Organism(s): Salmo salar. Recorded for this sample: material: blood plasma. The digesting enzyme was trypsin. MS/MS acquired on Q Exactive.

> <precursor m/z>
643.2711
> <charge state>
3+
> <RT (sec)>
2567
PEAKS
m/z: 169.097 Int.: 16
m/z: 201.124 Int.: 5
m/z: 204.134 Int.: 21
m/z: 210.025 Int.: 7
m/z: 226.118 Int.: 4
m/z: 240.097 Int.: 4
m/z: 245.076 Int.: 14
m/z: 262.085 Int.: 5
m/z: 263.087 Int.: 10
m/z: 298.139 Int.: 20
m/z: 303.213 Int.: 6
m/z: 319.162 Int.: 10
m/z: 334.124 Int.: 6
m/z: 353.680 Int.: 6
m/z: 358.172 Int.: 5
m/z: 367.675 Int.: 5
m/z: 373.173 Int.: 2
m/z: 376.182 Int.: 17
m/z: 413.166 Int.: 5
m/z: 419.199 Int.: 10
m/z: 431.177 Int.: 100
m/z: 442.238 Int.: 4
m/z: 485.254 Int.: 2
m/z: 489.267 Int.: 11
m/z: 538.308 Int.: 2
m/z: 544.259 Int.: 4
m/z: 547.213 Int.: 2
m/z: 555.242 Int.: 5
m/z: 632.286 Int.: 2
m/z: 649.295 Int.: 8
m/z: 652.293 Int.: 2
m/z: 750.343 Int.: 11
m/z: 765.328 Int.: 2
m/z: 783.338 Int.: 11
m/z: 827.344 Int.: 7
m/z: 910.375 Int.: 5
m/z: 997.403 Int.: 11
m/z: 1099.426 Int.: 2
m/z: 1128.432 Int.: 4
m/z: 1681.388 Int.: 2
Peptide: QEEKGPMMSC(+57.02)TC(+57.02)LGN(+0.98)GK, confident
Formula: C75H126N22O29S4
Error: -1.5 ppm
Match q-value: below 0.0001
Order not fixed by the main ion series: Q1-M7, G16-K17
Ion assignments:
204.134,y(2)
240.097,b(2)-18
319.162,y(3)
358.172,y(4)-18
376.182,y(4)
489.267,y(5)
555.242,b(5)-17
649.295,y(6)
652.293,b(6)-17
750.343,y(7)
783.338,b(7)-17
827.344,y(15)-17^2
910.375,y(8)
997.403,y(9)
1128.432,y(10)